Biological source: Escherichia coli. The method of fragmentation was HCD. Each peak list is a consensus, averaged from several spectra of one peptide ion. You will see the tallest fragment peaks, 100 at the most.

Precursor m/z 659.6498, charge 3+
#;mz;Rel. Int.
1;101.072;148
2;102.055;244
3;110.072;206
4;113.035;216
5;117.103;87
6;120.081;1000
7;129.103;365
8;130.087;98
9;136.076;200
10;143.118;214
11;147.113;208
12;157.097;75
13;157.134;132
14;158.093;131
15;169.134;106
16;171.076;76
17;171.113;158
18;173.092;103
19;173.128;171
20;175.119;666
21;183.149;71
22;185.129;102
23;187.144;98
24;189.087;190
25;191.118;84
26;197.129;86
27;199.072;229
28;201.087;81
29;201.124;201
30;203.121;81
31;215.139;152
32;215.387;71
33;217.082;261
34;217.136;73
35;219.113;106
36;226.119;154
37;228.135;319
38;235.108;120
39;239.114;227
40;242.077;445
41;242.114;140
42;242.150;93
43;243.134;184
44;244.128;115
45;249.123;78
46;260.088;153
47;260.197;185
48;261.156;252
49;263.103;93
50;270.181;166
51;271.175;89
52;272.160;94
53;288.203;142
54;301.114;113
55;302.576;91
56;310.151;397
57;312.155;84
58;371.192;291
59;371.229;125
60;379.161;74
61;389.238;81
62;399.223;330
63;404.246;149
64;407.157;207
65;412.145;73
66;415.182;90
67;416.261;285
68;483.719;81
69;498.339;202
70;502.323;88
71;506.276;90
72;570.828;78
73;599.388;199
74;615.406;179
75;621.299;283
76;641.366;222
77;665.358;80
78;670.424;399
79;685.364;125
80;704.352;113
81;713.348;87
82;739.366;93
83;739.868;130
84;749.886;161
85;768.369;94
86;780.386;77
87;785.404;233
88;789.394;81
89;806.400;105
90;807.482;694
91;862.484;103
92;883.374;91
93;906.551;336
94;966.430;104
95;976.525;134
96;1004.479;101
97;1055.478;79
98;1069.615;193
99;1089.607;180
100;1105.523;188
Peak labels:
y1+	175.12
y2+	288.20
y4+	498.34
y5+	599.39
y6+	670.42
y7+	807.48
y7++	404.25
y8+	906.55
y9+	1069.62
y10++	570.83
y12++	685.36
y13++	749.89
y14++	785.40
y1-NH3+	158.09
y2-NH3+	271.18
int(NDA)	301.11
int(HAT)	310.15
immonium E	102.06
immonium H	110.07
immonium F	120.08
immonium Y	136.08
Shortlist:
* SE[Carboxy]FAENDAYVHATPLIR (prob. 0.60)
* SEFAE[Carboxy]NDAYVHATPLIR (prob. 0.40)
Too few site-determining ions to place the modification firmly.
Taxon: Escherichia coli